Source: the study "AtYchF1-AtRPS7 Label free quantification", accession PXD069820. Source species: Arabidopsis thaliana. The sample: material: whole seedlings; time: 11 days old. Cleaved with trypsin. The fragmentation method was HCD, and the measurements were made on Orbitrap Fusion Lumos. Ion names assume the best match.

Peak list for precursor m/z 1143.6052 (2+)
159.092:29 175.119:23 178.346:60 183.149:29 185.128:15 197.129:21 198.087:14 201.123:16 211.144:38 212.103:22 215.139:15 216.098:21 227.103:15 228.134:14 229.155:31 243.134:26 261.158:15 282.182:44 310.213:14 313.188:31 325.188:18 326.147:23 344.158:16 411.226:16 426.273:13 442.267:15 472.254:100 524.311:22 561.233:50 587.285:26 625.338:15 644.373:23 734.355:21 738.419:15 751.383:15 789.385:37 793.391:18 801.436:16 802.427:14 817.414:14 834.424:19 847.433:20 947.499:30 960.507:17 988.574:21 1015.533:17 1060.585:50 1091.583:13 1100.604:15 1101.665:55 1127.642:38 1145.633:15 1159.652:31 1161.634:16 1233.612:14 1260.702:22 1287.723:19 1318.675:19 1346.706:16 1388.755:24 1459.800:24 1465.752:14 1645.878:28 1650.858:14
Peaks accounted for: 215.139 a2, 243.134 b2, 261.158 y2, 472.254 y4, 524.311 b5, 587.285 y5, 734.355 y6, 847.433 y7, 960.507 y8
Likeliest peptide: ELPLALNAFEEVLLFDPNNK
Match confidence: fairly high, 90%
Could also be: -
Modified residues: none
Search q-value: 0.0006
Precursor neutral mass: 2285.196 Da
Residues the ladder does not order: E1-L2, P3-A5, L6-V12, P17-N18, N19-K20